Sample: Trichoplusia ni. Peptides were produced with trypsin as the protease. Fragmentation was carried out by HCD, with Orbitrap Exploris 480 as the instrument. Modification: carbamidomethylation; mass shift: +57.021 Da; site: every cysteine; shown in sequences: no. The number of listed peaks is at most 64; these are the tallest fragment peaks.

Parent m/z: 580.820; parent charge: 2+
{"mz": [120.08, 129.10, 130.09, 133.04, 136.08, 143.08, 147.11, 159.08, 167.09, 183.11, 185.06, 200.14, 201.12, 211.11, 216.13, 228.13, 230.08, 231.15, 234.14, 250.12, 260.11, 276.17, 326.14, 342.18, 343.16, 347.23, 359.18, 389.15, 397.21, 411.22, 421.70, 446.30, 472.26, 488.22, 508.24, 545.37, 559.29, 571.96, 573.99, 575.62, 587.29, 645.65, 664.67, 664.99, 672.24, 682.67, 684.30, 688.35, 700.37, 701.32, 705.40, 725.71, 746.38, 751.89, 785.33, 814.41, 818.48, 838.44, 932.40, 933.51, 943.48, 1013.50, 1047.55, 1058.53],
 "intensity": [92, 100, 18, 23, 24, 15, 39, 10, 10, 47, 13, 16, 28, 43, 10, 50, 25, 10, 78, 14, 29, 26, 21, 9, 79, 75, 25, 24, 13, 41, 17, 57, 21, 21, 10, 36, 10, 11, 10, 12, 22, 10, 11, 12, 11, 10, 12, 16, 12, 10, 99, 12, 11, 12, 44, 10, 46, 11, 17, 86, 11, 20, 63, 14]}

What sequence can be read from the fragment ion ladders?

For the precursor at m/z 580.820 in charge state 2+, the neutral mass is 1159.625 Da.

y fragments, read from the C-terminus, starting with one water and one proton (19.018):
y1 147.11: +128.09 = K
y2 234.14: +87.03 = S
y3 347.23: +113.09 = L/I
y4 446.30: +99.07 = V
y5 545.37: +99.07 = V
y6 705.40: +160.03 = C(+57.02)
y7 818.48: +113.08 = L/I
y8 933.51: +115.03 = D
y9 1047.55: +114.04 = N
Remaining mass between the last y ion and MH+: 113.08 = L/I

b series, read from the N-terminus, beginning at a proton (1.007):
b2 228.13: +227.12 = a gap consistent with A + R, or L/I + N, or Q + V
b3 343.16: +115.03 = D
b? 814.41: +471.25 = unidentified residues
Difference between MH+ less water and the last b ion: 328.21 = unidentified residues

Assigned peptide LNDLCVVLSK, theoretical mass 1159.627 Da. The ladders do not distinguish L from I.

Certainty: firm
Interpreted peaks: 129.10 = y1-H2O | 705.40 = y6 | 933.51 = y8 | 343.16 = b3 | 234.14 = y2 | 347.23 = y3 | 1047.55 = y9 | 446.30 = y4 | 228.13 = b2 | 183.11 = LS-H2O internal | 818.48 = y7 | 211.11 = b2-NH3 | 147.11 = y1 | 545.37 = y5 | 260.11 = CV internal | 201.12 = LS internal | 230.08 = ND internal | 359.18 = CVV internal | 389.15 = DLC internal | 133.04 = immonium C(cam) | 488.22 = DLCV internal | 472.26 = LCVV internal | 326.14 = b3-NH3 | 130.09 = y1-NH3 | 200.14 = a2 | 216.13 = y2-H2O | 814.41 = b7